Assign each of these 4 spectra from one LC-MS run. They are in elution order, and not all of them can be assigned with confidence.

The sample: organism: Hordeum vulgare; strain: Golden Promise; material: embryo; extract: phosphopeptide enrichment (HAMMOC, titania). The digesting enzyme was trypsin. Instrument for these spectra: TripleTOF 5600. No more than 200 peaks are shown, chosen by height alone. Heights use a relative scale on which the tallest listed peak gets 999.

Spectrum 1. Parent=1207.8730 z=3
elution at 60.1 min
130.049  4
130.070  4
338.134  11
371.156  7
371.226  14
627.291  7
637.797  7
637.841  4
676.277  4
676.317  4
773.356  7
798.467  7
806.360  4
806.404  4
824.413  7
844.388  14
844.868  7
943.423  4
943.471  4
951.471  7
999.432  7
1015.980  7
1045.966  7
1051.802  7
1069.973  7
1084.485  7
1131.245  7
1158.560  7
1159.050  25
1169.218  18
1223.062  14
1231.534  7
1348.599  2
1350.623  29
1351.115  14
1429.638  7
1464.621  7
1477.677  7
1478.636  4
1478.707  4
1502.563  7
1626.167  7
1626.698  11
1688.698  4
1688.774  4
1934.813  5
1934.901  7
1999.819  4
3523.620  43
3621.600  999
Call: KIEPEASS(+79.97)PSASEAQQVDAAVGDTDDNRYTSFR
Estimated probability: 45%
Also possible: KIEPEAS(+79.97)SPSASEAQQVDAAVGDTDDNRYTSFR (10%)
Positional isomers that this scan does not fully resolve.
Matched peaks (best match):
- 943.471: y7
- 637.797: y10 2+
- 773.356: y13 2+
- 844.388: y15 2+
- 1223.062: y22 2+
- 1350.623: y25 2+
- 1626.167: y30 2+
- 371.226: b3
- 1464.621: b14
- 1934.813: b18
- 824.413: b8-H3PO4
- 3621.600: prec
- 1351.115: y25 2+ isotope

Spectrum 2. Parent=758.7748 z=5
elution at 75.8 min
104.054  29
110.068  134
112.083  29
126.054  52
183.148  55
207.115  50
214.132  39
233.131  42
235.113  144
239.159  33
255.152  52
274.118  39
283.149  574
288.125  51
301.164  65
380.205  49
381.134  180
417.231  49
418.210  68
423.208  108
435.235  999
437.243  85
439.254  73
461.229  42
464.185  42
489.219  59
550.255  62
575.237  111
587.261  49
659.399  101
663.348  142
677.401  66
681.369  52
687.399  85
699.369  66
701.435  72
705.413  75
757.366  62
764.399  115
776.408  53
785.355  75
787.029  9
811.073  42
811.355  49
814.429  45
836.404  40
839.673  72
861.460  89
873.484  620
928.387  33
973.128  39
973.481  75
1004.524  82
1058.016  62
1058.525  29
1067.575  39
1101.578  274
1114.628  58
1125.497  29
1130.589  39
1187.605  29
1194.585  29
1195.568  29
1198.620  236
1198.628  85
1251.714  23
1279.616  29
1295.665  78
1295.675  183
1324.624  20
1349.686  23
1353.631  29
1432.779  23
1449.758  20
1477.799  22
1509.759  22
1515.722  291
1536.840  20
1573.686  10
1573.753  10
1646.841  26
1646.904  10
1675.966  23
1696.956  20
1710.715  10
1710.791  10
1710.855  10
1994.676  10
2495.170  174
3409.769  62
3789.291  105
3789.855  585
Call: RGS(+79.97)PPPIPHENHM(+15.99)LPHLHVDHPPPMPLLDPYR
Estimated probability: 90%
Monoisotopic mass: 3788.8222 Da
Error: +4.1 ppm
Bonds covered: 13 of 31
Matched peaks:
- 435.235: y3
- 550.255: y4
- 663.348: y5
- 873.484: y7
- 437.243: y7 2+
- 1004.524: y8
- 1101.578: y9
- 1198.628: y10
- 1295.675: y11
- 1646.841: y14
- 3409.769: y29
- 214.132: b2
- 381.134: b3
- 575.237: b5
- 288.125: b5 2+
- 785.355: b7
- 2495.170: b21
- 973.128: b25 3+
- 418.210: y3-NH3
- 1187.605: y20-NH3 2+
- 283.149: b3-H3PO4
- 380.205: b4-H3PO4
- 687.399: b7-H3PO4
- 3789.855: prec
- 423.208: internal PPPM
- 439.254: internal PLLD
- 489.219: internal HVDH
- 699.369: internal PLLDPY
- 104.054: M immonium

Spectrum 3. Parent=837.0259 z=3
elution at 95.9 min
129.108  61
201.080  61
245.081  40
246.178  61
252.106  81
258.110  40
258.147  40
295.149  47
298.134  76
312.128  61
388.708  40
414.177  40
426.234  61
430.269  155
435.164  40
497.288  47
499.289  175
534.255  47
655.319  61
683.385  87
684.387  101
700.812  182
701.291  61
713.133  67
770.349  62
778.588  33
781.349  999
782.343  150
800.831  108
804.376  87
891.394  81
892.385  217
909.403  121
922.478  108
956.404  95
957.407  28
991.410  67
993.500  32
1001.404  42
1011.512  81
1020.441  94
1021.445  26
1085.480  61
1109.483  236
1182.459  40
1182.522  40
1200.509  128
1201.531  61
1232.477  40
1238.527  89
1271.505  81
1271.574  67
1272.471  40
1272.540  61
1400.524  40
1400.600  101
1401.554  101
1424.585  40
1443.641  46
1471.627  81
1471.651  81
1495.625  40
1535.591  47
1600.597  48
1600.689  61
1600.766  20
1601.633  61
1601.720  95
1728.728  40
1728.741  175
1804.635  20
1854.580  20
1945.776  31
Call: KAPEASADADEDAEAEQPSS(+79.97)PSVK
Estimated probability: 85%
Monoisotopic mass: 2508.0541 Da
Error: +0.7 ppm
Bonds covered: 10 of 23
Matched peaks:
- 246.178: y2
- 430.269: y4
- 781.349: y7
- 909.403: y8
- 1109.483: y10
- 1238.527: y11
- 1424.585: y13
- 426.234: b4
- 1085.480: b11
- 1200.509: b12
- 1400.600: b14
- 1471.627: b15
- 1600.689: b16
- 800.831: b16 2+
- 1728.728: b17
- 499.289: y5-H3PO4
- 683.385: y7-H3PO4
- 891.394: y8-H2O
- 892.385: y8-NH3
- 1020.441: y9-H2O
- 1011.512: y10-H3PO4
- 1182.459: y23-NH3 2+
- 991.410: b20-H3PO4 2+
- 804.376: prec-H3PO4 3+
- 258.110: internal EQ
- 1021.445: y9-H2O isotope

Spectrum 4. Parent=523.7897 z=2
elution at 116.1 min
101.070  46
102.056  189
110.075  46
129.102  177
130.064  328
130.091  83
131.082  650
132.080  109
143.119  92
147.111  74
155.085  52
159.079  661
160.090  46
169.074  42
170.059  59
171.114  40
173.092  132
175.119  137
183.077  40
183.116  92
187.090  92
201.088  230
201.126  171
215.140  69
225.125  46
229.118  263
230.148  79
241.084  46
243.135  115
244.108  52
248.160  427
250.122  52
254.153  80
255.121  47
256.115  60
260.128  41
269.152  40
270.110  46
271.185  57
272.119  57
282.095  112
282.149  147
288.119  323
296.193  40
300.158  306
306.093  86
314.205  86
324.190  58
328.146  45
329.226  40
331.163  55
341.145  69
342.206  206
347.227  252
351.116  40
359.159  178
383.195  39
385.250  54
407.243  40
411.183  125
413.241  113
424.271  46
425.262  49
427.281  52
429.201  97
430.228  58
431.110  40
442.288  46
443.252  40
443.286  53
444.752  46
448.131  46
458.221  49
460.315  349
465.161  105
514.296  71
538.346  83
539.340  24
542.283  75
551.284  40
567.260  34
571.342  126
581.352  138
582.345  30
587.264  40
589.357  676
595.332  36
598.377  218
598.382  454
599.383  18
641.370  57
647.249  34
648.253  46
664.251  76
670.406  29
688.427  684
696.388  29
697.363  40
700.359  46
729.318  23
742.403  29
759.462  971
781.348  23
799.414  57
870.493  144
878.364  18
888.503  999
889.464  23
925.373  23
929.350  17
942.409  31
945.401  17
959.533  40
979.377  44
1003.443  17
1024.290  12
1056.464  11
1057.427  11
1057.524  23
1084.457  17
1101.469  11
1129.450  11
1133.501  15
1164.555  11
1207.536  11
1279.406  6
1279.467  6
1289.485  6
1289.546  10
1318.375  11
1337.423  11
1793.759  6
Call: SAEAVELVTK
Estimated probability: 99%
Monoisotopic mass: 1045.5655 Da
Error: -0.7 ppm
Bonds covered: 9 of 9
Matched peaks:
- 147.111: y1
- 248.160: y2
- 347.227: y3
- 460.315: y4
- 589.357: y5
- 688.427: y6
- 759.462: y7
- 888.503: y8
- 444.752: y8 2+
- 959.533: y9
- 159.079: b2
- 288.119: b3
- 359.159: b4
- 458.221: b5
- 587.264: b6
- 700.359: b7
- 799.414: b8
- 129.102: y1-H2O
- 230.148: y2-H2O
- 443.286: y4-NH3
- 571.342: y5-H2O
- 670.406: y6-H2O
- 870.493: y8-H2O
- 270.110: b3-H2O
- 341.145: b4-H2O
- 131.082: a2
- 260.128: a3
- 331.163: a4
- 430.228: a5
- 143.119: internal AV-CO
- 171.114: internal AV
- 173.092: internal AE-CO
- 183.077: internal AE-H2O
- 201.088: internal AE
- 215.140: internal EL-CO
- 225.125: internal EL-H2O
- 229.118: internal VE
- 243.135: internal EL
- 314.205: internal LVT
- 413.241: internal AVEL
- 443.252: internal ELVT
- 102.056: E immonium